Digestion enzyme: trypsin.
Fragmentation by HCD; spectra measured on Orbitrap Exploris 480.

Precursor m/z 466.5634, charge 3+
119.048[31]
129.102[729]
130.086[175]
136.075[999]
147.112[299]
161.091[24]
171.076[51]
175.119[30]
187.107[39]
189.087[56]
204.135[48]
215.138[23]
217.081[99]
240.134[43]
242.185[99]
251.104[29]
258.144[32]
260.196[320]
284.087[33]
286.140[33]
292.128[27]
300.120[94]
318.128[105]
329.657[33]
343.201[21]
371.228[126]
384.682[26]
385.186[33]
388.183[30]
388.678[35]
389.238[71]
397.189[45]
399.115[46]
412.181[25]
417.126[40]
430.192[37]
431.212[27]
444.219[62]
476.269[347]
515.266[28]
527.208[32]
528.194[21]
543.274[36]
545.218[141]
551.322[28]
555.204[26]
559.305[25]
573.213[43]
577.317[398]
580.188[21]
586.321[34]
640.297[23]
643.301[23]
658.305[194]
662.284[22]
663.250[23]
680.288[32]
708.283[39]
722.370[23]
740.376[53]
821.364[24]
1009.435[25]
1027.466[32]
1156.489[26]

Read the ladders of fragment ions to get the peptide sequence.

Given a precursor m/z of 466.5634 and a charge of 3+, the neutral mass equals 1396.668 Da.

y series (read from the C-terminus; start 19.018, water plus a proton):
y1 147.112: +128.094 = K
y2 260.196: +113.084 = L/I
y3 389.238: +129.042 = E
y4 476.269: +87.031 = S
y5 577.317: +101.048 = T
y6 740.376: +163.059 = Y
y 1027.466: +287.090 = residues not identified by this step
y 1156.489: +129.023 = E
Delta (MH+ - last y): 241.19 = tentatively K + L/I, order unknown

For the b series, read from the N-terminus and start from a proton (1.007):
b2 242.185: +241.178 = tentatively K + L/I, order unknown
b3 371.228: +129.043 = E
b5 543.274: +172.046 = tentatively D + G, order unknown
b6 658.305: +115.031 = D
b7 821.364: +163.059 = Y
b9 1009.435: +188.071 = tentatively G + M, or S + T, order unknown
From the last b ion to the whole peptide (MH+, less water): 370.23 = residues not identified by this step

Putting the steps together: {241.178}E{172.046}DYTSELK. This is not a full sequence. L stands for leucine or isoleucine, which have the same mass.

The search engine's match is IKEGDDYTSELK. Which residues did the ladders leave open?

IK weighs 241.179, for the gap of 241.178.
GD weighs 172.048, for the gap of 172.046.
Whole peptide: calculated 1396.672 Da, measured 1396.668.

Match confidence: 99%
Assigned peaks:
136.075 → imm Y
129.102 → y1-H2O
577.317 → y5
476.269 → y4
260.196 → y2
147.112 → y1
658.305 → b6
130.086 → y1-NH3
371.228 → b3
318.128 → int TSE
217.081 → int SE
242.185 → b2
300.120 → int TSE-H2O
389.238 → y3
189.087 → int TS
740.376 → y6
171.076 → int TS-H2O
240.134 → int KE-H2O
417.126 → int EGDD
430.192 → int KEGD
543.274 → b5
329.657 → b6++
258.144 → int KE
1027.466 → y9
431.212 → int TSEL
1156.489 → y10
559.305 → y5-H2O
1009.435 → b9
821.364 → b7
161.091 → int TS-CO
640.297 → b6-H2O
722.370 → y6-H2O